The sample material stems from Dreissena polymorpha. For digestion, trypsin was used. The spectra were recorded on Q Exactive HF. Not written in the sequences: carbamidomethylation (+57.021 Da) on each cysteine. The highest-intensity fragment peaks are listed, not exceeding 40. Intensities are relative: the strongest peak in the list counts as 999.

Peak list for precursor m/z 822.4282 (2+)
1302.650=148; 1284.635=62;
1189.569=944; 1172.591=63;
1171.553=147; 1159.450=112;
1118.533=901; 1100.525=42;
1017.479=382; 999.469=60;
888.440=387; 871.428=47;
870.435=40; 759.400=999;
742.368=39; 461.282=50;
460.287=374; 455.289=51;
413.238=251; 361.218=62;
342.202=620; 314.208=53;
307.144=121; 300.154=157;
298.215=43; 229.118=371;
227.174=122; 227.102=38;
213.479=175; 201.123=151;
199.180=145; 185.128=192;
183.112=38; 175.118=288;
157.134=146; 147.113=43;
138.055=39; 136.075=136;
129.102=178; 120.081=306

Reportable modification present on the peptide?
No.

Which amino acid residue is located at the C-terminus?
That is arginine (R).

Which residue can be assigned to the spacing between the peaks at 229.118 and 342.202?
Observed difference: 113.084. Matching residue: leucine or isoleucine (L/I). Residue mass: 113.084.

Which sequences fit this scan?
LDILATEEPSDVSVR, probability 0.99

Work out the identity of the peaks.
157.134  int(LA-CO)
175.118  y1+
185.128  int(LA)
199.180  int(IL-CO)
201.123  a2+
227.102  int(EP)
227.174  int(IL)
229.118  b2+
298.215  int(ILA)
314.208  a3+
342.202  b3+
361.218  y3+
413.238  int(DILA)
455.289  b4+
460.287  y4+
742.368  y7-NH3+
759.400  y7+
870.435  y8-H2O+
888.440  y8+
999.469  y9-H2O+
1017.479  y9+
1100.525  y10-H2O+
1118.533  y10+
1171.553  y11-H2O+
1189.569  y11+
1284.635  y12-H2O+
1302.650  y12+

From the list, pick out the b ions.
b2, b3 and b4.